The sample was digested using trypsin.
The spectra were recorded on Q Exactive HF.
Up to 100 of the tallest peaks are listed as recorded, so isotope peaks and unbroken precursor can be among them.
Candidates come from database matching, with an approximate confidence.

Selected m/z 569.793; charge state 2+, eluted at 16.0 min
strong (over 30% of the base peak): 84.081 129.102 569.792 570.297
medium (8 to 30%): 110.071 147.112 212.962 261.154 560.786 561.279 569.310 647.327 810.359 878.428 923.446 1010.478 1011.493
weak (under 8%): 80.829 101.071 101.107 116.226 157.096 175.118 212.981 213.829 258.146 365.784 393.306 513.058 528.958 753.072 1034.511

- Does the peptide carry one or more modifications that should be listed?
  Yes, namely dioxidation on M4.

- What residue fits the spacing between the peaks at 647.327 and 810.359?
  The distance between the peaks is 163.032, which fits the residue mass of methionine (M) with dioxidation, 163.030.

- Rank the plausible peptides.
  KSIM(diox)ALSDGGK
Confidence: very likely

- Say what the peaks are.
  84.08 → imm K-NH3
101.11 → a1+
129.10 → y1-H2O+
147.11 → y1+
261.15 → y3+
560.79 → parent-H2O++
561.28 → parent-NH3++
569.79 → parent++
570.30 → parent++ M+1
647.33 → y7+
810.36 → y8+
878.43 → b8+
923.45 → y9+
1010.48 → y10+

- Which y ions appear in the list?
  y1, y3, y7, y8, y9 and y10.

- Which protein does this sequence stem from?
  Calbindin (CALB1, P04467), residues 236 to 246.

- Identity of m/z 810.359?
  It is y8+ at m/z 810.359: the last 8 residues (MALSDGGK), charge 1+.

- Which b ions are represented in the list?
  b8.